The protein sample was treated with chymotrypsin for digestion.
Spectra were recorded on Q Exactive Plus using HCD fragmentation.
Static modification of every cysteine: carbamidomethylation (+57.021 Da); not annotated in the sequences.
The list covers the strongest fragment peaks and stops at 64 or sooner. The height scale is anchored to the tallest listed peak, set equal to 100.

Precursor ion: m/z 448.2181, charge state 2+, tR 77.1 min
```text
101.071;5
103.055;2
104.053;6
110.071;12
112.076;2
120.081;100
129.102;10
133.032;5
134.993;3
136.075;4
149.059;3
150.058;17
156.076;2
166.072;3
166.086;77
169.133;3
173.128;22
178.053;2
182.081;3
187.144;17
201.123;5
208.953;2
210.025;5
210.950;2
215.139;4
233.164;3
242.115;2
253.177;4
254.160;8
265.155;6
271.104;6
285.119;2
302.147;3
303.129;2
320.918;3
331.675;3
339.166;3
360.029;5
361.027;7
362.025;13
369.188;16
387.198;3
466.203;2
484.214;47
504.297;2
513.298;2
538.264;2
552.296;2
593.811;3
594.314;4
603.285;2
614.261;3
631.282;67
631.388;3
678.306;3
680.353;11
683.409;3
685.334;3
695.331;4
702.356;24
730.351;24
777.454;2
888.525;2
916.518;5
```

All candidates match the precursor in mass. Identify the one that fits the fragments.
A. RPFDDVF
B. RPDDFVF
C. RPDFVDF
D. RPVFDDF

B, which is RPDDFVF. Ion matches (b and y): 5 for A, 7 for B, 4 for C and 3 for D.

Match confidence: probable, 95%
Annotation:
120.081  imm. F
166.086  y1
254.160  b2
265.155  y2
369.188  b3
466.203  b4-H2O
484.214  b4
603.285  a5
614.261  b5-NH3
631.282  b5
702.356  a6
730.351  b6